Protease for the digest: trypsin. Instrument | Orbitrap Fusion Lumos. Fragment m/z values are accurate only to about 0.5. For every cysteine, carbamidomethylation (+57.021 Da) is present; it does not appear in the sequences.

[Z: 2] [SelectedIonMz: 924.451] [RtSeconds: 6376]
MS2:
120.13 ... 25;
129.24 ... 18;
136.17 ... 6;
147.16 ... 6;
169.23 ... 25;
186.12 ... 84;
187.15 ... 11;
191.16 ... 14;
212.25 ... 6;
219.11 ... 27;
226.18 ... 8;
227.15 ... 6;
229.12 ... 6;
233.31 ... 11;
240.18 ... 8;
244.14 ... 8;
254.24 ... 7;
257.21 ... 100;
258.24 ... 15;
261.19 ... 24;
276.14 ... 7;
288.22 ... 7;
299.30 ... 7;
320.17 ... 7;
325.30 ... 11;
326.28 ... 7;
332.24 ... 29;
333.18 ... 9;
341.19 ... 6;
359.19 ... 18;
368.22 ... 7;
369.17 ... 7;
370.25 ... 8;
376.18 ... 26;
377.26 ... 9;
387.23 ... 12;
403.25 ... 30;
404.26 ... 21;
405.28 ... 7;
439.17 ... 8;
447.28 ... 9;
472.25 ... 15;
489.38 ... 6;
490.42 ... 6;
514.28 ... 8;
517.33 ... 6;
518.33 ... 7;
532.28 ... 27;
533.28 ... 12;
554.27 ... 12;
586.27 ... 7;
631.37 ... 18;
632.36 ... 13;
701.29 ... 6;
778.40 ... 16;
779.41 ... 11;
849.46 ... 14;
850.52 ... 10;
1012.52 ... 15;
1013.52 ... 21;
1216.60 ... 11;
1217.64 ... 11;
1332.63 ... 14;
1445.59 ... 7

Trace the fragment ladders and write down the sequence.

Precursor: m/z 924.451; charge: 2+; neutral mass: 1846.887 Da.

y ladder as read from the C-terminus, with water plus a proton (19.018) as the base:
y1 147.16: +128.14 = K/Q
y2 261.19: +114.03 = N
y3 332.24: +71.05 = A
y4 403.25: +71.01 = A
y5 532.28: +129.03 = E
y6 631.37: +99.09 = V
y7 778.40: +147.03 = F
y8 849.46: +71.06 = A
y9 1012.52: +163.06 = Y
y11 1216.60: +204.08 = maybe F + G, or G + M(+15.99); order not shown
The gap from the last y ion to the whole peptide (MH+) is 631.29, which corresponds to a gap, not read here

Starting from a proton (1.007), the b series reads from the N-terminus:
b2 186.12: +185.11 = maybe A + N, or G + K/Q; order not shown
b3 257.21: +71.09 = A
b4 404.26: +147.05 = F
b5 517.33: +113.07 = L/I
b6 632.36: +115.03 = D
b(n) 1217.64: +585.28 = a gap, not read here
b(n) 1445.59: +227.95 = maybe D + L/I, or E + V, or M + P, or N + N; order not shown

Combined: {185.11}AFLD{204.08}YAFVEAAN(K/Q). These steps give only the mass of each gap. L is written for L/I.

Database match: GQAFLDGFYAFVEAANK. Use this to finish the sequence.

- GQ: calculated 185.080, observed 185.11
- GF: calculated 204.090, observed 204.08
Peptide mass: 1846.889 Da (calculated).

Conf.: 99%
Peaks accounted for:
y1 147.16
y2 261.19
y3 332.24
y4 403.25
y5 532.28
y6 631.37
y7 778.40
y8 849.46
y9 1012.52
y11 1216.60
b2 186.12
b3 257.21
b4 404.26
b5 517.33
b6 632.36
b11 1217.64
b13 1445.59
y2-NH3 244.14
y5-H2O 514.28
b2-NH3 169.23
b3-NH3 240.18
b4-NH3 387.23
a3 229.12
a4 376.18
a5 489.38
imm(F) 120.13
imm(Y) 136.17
b4 M+1 405.28
y5 M+1 533.28
y8 M+1 850.52